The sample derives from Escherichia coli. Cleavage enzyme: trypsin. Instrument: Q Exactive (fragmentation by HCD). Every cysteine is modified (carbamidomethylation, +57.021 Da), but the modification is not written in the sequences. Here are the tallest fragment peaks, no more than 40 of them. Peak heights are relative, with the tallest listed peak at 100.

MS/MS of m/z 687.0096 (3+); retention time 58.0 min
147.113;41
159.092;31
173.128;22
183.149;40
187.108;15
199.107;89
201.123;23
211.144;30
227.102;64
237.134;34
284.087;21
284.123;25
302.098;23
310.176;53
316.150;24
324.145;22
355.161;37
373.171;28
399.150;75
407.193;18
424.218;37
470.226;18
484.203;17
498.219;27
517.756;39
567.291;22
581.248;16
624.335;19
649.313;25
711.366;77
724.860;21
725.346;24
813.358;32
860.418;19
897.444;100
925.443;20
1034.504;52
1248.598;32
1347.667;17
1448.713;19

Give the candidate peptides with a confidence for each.
LPEGDVTVDVHWSSLNYK, 0.99

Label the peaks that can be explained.
147.113 (y1) | 159.092 (Imm-W) | 173.128 (internal-VT-CO) | 183.149 (a2) | 199.107 (internal-PE-CO) | 201.123 (internal-VT) | 211.144 (b2) | 227.102 (internal-PE) | 237.134 (internal-VH) | 284.087 (internal-EGD-H2O) | 284.123 (internal-PEG) | 302.098 (internal-EGD) | 310.176 (y2) | 316.150 (internal-DVT) | 324.145 (internal-HW) | 373.171 (internal-GDVT) | 399.150 (internal-PEGD) | 407.193 (y3-NH3) | 424.218 (y3) | 498.219 (internal-PEGDV) | 517.756 (y8²⁺) | 567.291 (y9²⁺) | 624.335 (y5) | 649.313 (y17³⁺) | 711.366 (y6) | 724.860 (y12²⁺) | 860.418 (y15²⁺) | 897.444 (y7) | 1034.504 (y8) | 1248.598 (y10) | 1347.667 (y11) | 1448.713 (y12)